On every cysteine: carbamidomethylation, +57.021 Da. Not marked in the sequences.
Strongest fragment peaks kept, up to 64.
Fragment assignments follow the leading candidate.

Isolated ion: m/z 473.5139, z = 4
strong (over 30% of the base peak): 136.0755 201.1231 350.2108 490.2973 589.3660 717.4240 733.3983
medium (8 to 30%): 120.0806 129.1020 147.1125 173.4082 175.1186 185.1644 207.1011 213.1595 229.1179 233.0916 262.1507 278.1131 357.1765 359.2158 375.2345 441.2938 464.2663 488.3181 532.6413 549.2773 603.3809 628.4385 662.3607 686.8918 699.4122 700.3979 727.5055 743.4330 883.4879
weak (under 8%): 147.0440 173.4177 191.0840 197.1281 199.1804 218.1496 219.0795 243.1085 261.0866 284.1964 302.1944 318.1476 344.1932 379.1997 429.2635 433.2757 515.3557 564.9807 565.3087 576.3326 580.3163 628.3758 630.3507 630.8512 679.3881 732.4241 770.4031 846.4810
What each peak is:
147.1125	y1+ +K
218.1496	y2+ +A
433.2757	y4+ +SK
490.2973	y5+ +G
603.3809	y6+ +L
302.1944	y6++
732.4241	y7+ +E
630.3507	y11++
686.8918	y12++ +L
743.4330	y13++ +L
278.1131	b2+ +YN
129.1020	y1-H2O+
201.1231	y2-NH3+
261.0866	b2-NH3+
344.1932	internal GSKA
136.0755	imm Y
630.8512	y11++ 13C
Peptide candidates: {"YNQLLRIEEELGSKAK": 0.99}
Modifications: none | Matched intensity: 35% | Backbone bonds with an ion: 10 of 15 | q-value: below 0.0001 | Taxon: Homo sapiens | Observed mass: 1890.026 Da | Residues the ladder does not order: Y1-N2, R6-E9, S13-K14

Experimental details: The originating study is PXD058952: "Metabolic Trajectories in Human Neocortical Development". The origin of the sample is Homo sapiens. Proteolytic enzyme: trypsin. The fragmentation method was HCD, and the measurements were made on Orbitrap Fusion.